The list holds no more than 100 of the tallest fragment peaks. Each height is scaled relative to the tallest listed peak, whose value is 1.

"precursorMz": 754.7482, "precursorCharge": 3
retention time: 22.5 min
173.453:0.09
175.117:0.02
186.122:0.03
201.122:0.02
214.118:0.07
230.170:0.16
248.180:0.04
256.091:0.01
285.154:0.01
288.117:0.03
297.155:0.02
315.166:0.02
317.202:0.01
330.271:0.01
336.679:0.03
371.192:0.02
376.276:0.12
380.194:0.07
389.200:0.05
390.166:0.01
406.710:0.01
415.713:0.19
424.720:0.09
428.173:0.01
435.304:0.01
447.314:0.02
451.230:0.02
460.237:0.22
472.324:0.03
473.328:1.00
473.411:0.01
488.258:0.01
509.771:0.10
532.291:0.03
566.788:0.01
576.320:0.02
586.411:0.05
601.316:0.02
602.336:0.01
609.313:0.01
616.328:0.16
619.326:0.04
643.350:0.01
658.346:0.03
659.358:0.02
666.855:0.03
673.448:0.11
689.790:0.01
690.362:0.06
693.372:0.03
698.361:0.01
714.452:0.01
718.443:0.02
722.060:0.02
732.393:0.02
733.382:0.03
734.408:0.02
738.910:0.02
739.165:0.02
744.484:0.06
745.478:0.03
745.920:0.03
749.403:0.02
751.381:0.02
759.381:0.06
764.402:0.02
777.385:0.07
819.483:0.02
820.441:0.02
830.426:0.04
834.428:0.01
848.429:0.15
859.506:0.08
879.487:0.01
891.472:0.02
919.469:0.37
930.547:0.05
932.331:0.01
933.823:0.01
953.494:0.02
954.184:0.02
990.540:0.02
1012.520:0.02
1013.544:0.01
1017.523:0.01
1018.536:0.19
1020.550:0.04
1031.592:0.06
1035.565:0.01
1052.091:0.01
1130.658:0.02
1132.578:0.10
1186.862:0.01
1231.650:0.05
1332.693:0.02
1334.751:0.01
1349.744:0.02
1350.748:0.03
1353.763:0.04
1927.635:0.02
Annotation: y2 at 473.328, b8 at 919.469, b9 at 1018.536, cleaved tag at 230.170, b7 at 848.429, y1 at 376.276, y4 at 673.448, b10 at 1132.578, y6 at 859.506, b6 at 777.385, int. VN at 214.118, b5 at 690.362, y5 at 744.484, y8 at 1031.592, b6-H2O at 759.381, y3 at 586.411, y7 at 930.547, b11 at 1231.650, b7-H2O at 830.426, b4 at 619.326, int. TAD at 288.117, int. VN-CO at 186.122, b3 at 532.291, int. NVT-H2O at 297.155, int. VT at 201.122, b4-H2O at 601.316, a6 at 749.403, int. NVT at 315.166, b12 at 1332.693, a9 at 990.540, a8 at 891.472, y9 at 1130.658, b1 at 317.202, int. AVN at 285.154
ID: (tmt)-SSQSASAAVNVTADASIPK(tmt) (secure)
PTMs: a TMT 6/10/11-plex tag on the N-terminus and a TMT 6/10/11-plex tag on K19
Formula: C90[13C]8H166N24[15N]2O34
Bond coverage: 17 of 18
Source protein: NADPH-dependent alkenal/one oxidoreductase, chloroplastic (AOR, Q9ZUC1)
Protein positions: 58-76
Taxon: Arabidopsis thaliana
Peptide ends: one end was not made by the enzyme
Order not fixed by the main ion series: S2-Q3

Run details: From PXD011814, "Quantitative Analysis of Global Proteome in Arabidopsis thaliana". Derived from Arabidopsis thaliana. The proteins had been digested by trypsin. Precursors were fragmented using HCD; instrument: Q Exactive.